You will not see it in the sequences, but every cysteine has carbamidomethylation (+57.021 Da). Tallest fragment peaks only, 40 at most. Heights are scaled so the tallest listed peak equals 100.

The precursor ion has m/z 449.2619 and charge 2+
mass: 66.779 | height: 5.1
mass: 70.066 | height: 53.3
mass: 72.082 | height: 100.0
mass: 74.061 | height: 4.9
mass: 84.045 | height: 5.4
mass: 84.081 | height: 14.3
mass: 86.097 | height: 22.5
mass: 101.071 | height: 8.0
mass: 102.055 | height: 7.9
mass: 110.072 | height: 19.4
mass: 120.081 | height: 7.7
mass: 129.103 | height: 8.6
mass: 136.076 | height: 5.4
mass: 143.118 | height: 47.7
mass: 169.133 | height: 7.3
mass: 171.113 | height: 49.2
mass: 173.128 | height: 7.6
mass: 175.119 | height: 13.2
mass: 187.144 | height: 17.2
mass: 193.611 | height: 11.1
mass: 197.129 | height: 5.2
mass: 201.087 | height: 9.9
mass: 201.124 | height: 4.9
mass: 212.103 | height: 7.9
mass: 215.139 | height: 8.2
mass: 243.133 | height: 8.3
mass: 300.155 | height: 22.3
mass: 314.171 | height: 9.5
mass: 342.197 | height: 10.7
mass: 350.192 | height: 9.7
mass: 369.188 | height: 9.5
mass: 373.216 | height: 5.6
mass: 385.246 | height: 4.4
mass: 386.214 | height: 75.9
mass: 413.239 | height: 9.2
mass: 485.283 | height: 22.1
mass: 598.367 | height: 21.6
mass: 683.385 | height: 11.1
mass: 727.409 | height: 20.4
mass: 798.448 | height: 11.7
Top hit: VAELVPGGR
Estimated confidence: near certain, 99%
PTMs: none; Molecular formula: C39H68N12O12; Theoretical neutral mass: 896.5080 Da; Share of listed intensity explained: 80%; From protein: Signal peptide peptidase SppA, 36K type (sppA, Q1D9H3); Protein positions: 508-516; Taxon: Myxococcus xanthus; Order taken from the database: P6-G8
Matched peaks: immonium P at 70.066 | immonium V at 72.082 | immonium E-H2O at 84.045 | immonium L/I at 86.097 | immonium E at 102.055 | a2 at 143.118 | int(VP-CO) at 169.133 | b2 at 171.113 | y1 at 175.119 | y4++ at 193.611 | int(VP) at 197.129 | int(AE) at 201.087 | int(PGG) at 212.103 | int(EL-CO) at 215.139 | int(EL) at 243.133 | b3 at 300.155 | int(AEL) at 314.171 | y4-NH3 at 369.188 | a4 at 385.246 | y4 at 386.214 | b4 at 413.239 | y5 at 485.283 | y6 at 598.367 | y7 at 727.409 | y8 at 798.448

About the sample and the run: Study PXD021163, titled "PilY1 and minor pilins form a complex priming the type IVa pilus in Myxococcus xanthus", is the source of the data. The sample under study is from Myxococcus xanthus DK 1622. Sample conditions: strain: DK1622 derivative. The digesting enzyme was trypsin. Mass spectrometer: Q Exactive.